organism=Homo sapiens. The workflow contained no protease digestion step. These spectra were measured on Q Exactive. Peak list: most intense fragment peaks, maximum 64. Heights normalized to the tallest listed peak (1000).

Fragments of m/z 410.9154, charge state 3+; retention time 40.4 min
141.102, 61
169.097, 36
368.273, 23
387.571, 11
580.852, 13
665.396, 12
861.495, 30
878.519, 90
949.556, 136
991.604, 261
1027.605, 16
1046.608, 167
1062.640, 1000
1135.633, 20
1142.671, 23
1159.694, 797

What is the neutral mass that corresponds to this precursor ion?
1229.724 Da [(m/z − 1.00728) × 3].

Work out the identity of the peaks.
1062.64 y9, 1159.69 y10, 991.60 y8, 878.52 y7, 141.10 a2, 169.10 b2, 861.50 y7-NH3, 1142.67 y10-NH3, 665.40 y5

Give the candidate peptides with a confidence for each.
APAIGRYIRTL (confidence 99%)

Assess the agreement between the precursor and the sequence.
Taking 410.9154 as the calculated m/z, the error equals -0.1 ppm.